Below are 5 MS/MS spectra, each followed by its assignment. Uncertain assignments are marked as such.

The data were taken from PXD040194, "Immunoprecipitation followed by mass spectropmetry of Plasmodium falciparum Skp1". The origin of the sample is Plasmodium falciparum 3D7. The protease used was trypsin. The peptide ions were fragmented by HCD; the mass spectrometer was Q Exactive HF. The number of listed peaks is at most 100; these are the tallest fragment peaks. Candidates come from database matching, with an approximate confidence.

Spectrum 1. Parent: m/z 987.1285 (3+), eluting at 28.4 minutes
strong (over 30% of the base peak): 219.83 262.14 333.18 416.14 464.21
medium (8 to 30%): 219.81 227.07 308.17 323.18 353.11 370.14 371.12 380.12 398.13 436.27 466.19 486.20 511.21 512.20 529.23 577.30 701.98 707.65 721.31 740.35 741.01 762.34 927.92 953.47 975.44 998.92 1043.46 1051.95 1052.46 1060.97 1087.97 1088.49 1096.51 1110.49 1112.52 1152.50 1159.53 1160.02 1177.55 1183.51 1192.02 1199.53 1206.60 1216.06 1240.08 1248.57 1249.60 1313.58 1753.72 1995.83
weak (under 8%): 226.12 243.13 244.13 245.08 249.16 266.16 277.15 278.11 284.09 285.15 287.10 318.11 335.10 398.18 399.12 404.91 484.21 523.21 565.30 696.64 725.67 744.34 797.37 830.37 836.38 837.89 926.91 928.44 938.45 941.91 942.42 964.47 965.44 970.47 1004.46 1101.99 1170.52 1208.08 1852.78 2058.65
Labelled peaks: nothing assigned
Interpretation: no reliable match

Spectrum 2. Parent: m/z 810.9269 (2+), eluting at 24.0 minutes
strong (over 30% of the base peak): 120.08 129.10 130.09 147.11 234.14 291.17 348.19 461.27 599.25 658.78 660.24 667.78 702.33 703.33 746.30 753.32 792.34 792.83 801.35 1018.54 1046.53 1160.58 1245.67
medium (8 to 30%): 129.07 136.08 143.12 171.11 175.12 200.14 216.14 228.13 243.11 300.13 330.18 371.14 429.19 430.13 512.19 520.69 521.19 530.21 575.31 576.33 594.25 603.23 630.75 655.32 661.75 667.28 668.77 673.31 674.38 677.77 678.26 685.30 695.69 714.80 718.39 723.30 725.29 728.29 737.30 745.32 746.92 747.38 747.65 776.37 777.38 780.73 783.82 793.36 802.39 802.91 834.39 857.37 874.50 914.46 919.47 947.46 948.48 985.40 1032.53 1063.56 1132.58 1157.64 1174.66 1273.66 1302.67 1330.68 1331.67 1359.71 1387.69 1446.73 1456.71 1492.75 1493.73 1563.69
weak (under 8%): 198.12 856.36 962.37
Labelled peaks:
147.11,y1 +K
234.14,y2 +S
291.17,y3 +G
348.19,y4 +G
461.27,y5 +L
575.31,y6 +N
674.38,y7 +V
874.50,y9 +SL
1174.66,y12 +GSR
718.39,y15^2 +GGF
129.07,b2 +GA
243.11,b4 +GG
300.13,b5 +G
834.39,b10
947.46,b11 +L
1046.53,b12 +V
1160.58,b13 +N
1273.66,b14 +L
1330.68,b15 +G
1387.69,b16 +G
129.10,y1-H2O
130.09,y1-NH3
216.14,y2-H2O
330.18,y4-H2O
1157.64,y12-NH3
429.19,b6-H2O
1456.71,b17-H2O
1018.54,a12
1132.58,a13
1245.67,a14
1359.71,a16
228.13,LGG internal
120.08,immonium F
Interpretation: GAGGGFGSRSLVNLGGSK
Confidence: 99%
Molecular formula: C68H113N23O23; Share of listed intensity explained: 43%; Species: Homo sapiens; Peptide ends: one end was not made by the enzyme

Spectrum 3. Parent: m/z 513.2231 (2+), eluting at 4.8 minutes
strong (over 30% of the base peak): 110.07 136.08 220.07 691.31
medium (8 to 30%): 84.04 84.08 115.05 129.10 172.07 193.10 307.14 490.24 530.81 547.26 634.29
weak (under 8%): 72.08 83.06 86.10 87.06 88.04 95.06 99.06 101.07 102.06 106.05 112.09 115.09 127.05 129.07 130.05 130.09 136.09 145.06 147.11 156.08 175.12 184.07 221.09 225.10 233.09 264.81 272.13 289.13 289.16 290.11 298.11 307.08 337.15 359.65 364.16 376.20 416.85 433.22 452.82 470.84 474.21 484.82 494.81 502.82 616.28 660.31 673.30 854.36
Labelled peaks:
175.12,y1 +R
289.16,y3 +GG
376.20,y4 +S
433.22,y5 +G
490.24,y6 +G
547.26,y7 +G
634.29,y8 +S
691.31,y9 +G
115.05,b2 +GG
172.07,b3 +G
272.13,y3-NH3
616.28,y8-H2O
673.30,y9-H2O
337.15,y9-H2O^2
87.06,a2
127.05,GS-H2O internal
145.06,GS internal
193.10,GY-CO internal
221.09,GY internal
112.09,immonium R-NH3
136.08,immonium Y
Interpretation: GGGYGSGGGSGGR
Confidence: 99%
Molecular formula: C39H60N16O17; Share of listed intensity explained: 49%; Species: Homo sapiens; Peptide ends: one end was not made by the enzyme

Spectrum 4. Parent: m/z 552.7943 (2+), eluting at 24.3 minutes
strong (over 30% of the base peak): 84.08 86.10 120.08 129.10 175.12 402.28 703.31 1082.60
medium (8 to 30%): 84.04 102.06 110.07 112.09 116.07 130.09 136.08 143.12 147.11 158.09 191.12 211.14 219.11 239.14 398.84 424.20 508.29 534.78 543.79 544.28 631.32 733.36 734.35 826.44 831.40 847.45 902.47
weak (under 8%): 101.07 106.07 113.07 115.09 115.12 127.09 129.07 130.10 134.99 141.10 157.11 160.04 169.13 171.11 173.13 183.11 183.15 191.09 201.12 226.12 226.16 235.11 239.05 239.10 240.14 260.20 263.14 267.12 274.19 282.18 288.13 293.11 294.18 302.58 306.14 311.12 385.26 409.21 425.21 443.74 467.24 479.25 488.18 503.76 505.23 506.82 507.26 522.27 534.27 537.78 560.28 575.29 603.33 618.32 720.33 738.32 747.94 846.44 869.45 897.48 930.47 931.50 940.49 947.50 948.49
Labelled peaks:
175.12,y1 +R
274.19,y2 +V
402.28,y3 +K
443.74,y7^2
479.25,y8^2 +A
219.11,b2 +FA
306.14,b3 +S
703.31,b6 +FID[+21.9819]
831.40,b7 +K
930.47,b8 +V
157.11,y1-H2O
158.09,y1-NH3
385.26,y3-NH3
869.45,y7-NH3
940.49,y8-NH3
288.13,b3-H2O
191.12,a2
543.79,parent-H2O^2
544.28,parent-NH3^2
235.11,SF internal
84.08,immonium K-NH3
86.10,immonium L/I
112.09,immonium R-NH3
120.08,immonium F
Interpretation: FASFIDKVR plus a sodium ion in place of a proton (+21.982 Da), site not determined
Confidence: 90%

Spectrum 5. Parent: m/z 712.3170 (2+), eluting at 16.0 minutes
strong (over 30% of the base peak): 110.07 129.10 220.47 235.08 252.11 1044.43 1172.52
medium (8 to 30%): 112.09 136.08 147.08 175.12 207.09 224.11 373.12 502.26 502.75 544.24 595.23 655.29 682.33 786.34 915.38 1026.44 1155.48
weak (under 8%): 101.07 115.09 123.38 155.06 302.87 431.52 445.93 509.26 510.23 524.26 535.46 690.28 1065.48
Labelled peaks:
175.12,y1 +R
786.34,y6
915.38,y7 +E
1044.43,y8 +E
509.26,b4
1026.44,y8-H2O
110.07,immonium H
112.09,immonium R-NH3
Interpretation: KNHEEEM[+15.9949]LALR + a calcium ion in place of two protons (+37.947 Da) (site open)
Confidence: 40%
Other contenders: another sequence or form 60%